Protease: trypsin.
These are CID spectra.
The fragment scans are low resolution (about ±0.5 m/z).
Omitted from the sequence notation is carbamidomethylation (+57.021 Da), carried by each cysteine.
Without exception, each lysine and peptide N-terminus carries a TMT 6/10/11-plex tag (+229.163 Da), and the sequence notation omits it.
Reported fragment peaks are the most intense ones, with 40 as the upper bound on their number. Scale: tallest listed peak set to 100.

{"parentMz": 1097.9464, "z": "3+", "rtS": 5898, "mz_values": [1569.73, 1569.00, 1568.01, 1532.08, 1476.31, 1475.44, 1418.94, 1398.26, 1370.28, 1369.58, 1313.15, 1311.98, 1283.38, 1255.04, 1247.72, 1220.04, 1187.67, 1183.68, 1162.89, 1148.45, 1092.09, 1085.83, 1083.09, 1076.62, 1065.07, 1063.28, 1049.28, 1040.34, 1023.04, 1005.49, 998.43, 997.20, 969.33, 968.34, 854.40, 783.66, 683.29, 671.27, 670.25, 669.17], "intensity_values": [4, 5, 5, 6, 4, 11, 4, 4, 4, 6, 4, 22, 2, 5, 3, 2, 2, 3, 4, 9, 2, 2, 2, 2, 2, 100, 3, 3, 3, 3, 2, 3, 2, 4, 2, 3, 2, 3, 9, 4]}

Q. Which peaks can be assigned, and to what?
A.
mz,ion
669.17,y6
997.20,y9 +AQE
1255.04,y24^2
1475.44,y28^2
670.25,b4
854.40,b6 +LA
968.34,b7 +N
683.29,b11^2
1005.49,b17^2
1148.45,b20^2 +SVV
1183.68,b21^2 +A
1247.72,b22^2 +Q
1311.98,b23^2 or y25^2
671.27,b4 iso1
969.33,b7 iso1

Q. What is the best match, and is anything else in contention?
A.
1. ILVDLANPSGRPALAYESVVAQEGNPILR | 0.99

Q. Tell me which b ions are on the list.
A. b4, b6, b7, b11, b17, b20, b21 and b22.

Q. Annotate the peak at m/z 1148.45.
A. It is b20^2 at m/z 1148.45: the first 20 residues (ILVDLANPSGRPALAYESVV), charge 2+.

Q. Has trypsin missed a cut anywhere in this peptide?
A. No missed cleavages.